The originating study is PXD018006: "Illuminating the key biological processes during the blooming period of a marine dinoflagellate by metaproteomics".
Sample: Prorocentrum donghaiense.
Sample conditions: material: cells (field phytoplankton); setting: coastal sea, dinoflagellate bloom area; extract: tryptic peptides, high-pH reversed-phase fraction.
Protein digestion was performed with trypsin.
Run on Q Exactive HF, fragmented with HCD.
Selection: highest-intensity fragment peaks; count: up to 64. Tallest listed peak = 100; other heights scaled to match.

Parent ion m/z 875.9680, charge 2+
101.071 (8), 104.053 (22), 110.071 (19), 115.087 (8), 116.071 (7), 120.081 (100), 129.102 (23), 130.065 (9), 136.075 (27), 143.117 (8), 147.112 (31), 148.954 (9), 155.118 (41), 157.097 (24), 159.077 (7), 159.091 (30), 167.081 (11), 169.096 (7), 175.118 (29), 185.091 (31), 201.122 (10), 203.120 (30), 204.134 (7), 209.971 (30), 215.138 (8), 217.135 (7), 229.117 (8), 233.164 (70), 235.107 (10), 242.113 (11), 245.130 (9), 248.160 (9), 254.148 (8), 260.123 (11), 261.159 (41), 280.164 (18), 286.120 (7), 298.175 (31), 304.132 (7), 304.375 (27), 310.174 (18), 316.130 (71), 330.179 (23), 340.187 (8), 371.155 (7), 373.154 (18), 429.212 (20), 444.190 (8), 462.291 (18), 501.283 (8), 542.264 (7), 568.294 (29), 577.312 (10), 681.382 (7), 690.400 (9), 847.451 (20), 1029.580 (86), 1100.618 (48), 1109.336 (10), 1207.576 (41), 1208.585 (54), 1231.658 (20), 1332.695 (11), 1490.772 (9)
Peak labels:
ion	m/z
y1	147.11
y2	248.16
y4	462.29
y5	577.31
y6	690.40
y9	1029.58
y10	1100.62
y11	1231.66
y12	1332.70
y14	1490.77
b2	261.16
y1-H2O	129.10
b3-H2O	330.18
a2	233.16
SAT-H2O internal	242.11
SAT internal	260.12
ATM-H2O internal	286.12
ATM internal	304.13
PEI internal	340.19
PEILD internal	568.29
PEILDL internal	681.38
immonium M	104.05
immonium F	120.08
ID: LFSATMAPEILDLTTK
Chance of being right: 99%
Not ruled out: none close
Calculated monoisotopic mass: 1749.9223 Da; Error: -0.5 ppm; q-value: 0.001; From protein: RNA helicase (PCOR1329_LOCUS9816, A0ABN9QBJ5); Position in protein: 195-210; Order not fixed by the main ion series: L1-F2, S3-A4, P8-I10, L13-T14